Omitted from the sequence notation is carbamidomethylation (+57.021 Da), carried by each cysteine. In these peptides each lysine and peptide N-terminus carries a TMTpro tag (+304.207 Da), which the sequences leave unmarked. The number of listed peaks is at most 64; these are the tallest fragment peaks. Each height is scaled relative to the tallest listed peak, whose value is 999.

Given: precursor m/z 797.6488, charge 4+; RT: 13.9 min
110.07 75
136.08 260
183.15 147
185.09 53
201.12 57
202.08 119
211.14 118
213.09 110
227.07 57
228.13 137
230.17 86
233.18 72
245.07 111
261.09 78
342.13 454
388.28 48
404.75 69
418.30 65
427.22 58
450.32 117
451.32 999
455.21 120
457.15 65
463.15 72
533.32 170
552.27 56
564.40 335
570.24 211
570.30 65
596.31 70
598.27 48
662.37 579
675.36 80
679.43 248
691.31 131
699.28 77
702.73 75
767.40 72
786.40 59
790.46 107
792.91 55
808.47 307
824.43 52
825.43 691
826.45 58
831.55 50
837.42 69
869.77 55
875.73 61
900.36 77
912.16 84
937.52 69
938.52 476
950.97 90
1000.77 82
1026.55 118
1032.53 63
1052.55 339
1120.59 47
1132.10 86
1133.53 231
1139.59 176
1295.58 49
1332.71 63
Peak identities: 451.32 (y1) | 564.40 (y2) | 679.43 (y3) | 808.47 (y4) | 404.75 (y4 2+) | 1026.55 (y6) | 418.30 (b1) | 533.32 (b2) | 662.37 (b3) | 825.43 (b4) | 938.52 (b5) | 1052.55 (b6) | 1139.59 (b7) | 790.46 (y4-H2O) | 1332.71 (b9-NH3) | 183.15 (int. PL-CO) | 185.09 (int. SP) | 202.08 (int. NS) | 211.14 (int. PL) | 213.09 (int. PD) | 227.07 (int. DE-H2O) | 228.13 (int. LN) | 245.07 (int. DE) | 261.09 (int. ME) | 342.13 (int. PDE) | 455.21 (int. LPDE) | 552.27 (int. PLPDE) | 570.24 (int. PDEID) | 699.28 (int. PDEIDE) | 136.08 (immonium Y)
Candidate peptides:
#1 LDEYLNSPLPDEIDENSMEDIK (very high)
Calculated monoisotopic mass: 3186.5775 Da
Precursor error: -3.6 ppm
Matched intensity: 73%
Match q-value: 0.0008
From protein: Chloride intracellular channel protein 4 (CLIC4, Q9Y696)

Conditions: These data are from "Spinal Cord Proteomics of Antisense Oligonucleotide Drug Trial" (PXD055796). The specimen is from Homo sapiens. Sample details: run type: fraction series; material: spinal cord tissue; extract: high-pH reversed-phase peptide fraction; fraction: 55. Enzymatic digestion was performed using trypsin. Acquisition details: instrument Orbitrap Astral, fragmentation HCD.